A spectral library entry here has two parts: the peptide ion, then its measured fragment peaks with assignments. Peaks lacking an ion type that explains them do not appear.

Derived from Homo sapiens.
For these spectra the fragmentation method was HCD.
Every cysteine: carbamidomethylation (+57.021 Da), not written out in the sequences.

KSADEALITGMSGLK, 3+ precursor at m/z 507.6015
```
129.102; 182 y1-H2O
130.086; 68 y1-NH3
131.081; 32 internal-SA-CO
147.112; 111 y1
159.076; 55 internal-SA
187.071; 20 internal-AD
187.143; 52 internal-IT-CO
201.087; 22 internal-EA
215.138; 57 internal-IT
242.185; 20 y2-H2O
245.074; 32 internal-DE
260.195; 50 y2
269.160; 23 b3-H2O
274.101; 27 internal-SAD
276.100; 27 internal-GMS
287.170; 27 b3
316.113; 74 internal-ADE
317.217; 90 y3
333.121; 15 internal-GMSG
338.176; 18 y7-H2O^2
347.182; 55 y7^2
384.185; 40 b4-H2O
387.147; 41 internal-ADEA
394.719; 23 y8-H2O^2
402.196; 81 b4
403.145; 16 internal-SADE
404.248; 243 y4
429.197; 20 internal-DEAL
456.240; 17 b9-H2O^2
465.246; 33 b9^2
513.230; 48 b5-H2O
531.237; 122 b5
535.288; 177 y5
584.263; 123 b6-H2O
592.309; 737 y6
602.275; 521 b6
675.346; 54 y7-H2O
687.363; 74 a7
693.356; 1000 y7
697.348; 143 b7-H2O
715.357; 833 b7
788.432; 71 y8-H2O
806.438; 171 y8
810.424; 19 b8-H2O
828.440; 104 b8
901.514; 32 y9-H2O
```
Estimated confidence: 99%